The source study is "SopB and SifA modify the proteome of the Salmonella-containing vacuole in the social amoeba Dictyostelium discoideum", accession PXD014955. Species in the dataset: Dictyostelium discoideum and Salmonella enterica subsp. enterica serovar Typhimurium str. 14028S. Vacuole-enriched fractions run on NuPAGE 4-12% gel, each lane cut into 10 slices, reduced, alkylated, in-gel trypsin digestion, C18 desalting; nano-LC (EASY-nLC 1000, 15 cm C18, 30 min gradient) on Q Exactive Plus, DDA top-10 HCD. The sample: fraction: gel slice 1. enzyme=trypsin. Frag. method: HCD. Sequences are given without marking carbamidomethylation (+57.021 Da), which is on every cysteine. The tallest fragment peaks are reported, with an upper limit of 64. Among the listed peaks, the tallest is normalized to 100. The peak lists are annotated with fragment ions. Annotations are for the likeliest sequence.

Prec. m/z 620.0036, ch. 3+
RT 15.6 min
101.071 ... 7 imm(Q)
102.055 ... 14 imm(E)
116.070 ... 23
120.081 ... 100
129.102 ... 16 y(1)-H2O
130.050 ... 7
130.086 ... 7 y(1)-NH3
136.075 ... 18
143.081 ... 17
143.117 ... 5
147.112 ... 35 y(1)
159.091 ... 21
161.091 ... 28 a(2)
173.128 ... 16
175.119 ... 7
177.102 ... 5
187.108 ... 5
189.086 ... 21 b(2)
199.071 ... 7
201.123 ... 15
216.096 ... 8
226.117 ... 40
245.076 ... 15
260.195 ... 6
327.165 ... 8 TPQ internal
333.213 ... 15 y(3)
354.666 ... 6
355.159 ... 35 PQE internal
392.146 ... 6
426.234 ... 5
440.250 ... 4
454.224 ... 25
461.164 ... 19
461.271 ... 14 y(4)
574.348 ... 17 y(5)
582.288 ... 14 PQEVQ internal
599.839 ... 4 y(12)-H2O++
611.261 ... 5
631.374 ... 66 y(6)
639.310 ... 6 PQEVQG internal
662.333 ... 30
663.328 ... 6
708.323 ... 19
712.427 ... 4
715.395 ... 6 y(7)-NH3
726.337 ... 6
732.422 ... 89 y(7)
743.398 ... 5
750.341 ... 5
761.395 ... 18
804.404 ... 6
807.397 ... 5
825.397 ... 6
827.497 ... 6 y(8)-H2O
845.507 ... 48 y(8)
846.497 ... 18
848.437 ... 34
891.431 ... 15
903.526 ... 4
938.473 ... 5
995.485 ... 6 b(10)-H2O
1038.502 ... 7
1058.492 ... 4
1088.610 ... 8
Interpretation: STPQEVQGSVLTGLQSVK, almost certain, 99%
Modifications: none; Mass error: +2.5 ppm; Intensity explained: 44%; Backbone bonds with an ion: 8 of 17; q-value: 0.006; Stretches of unproven order: S1-T2, P3-V10, S16-V17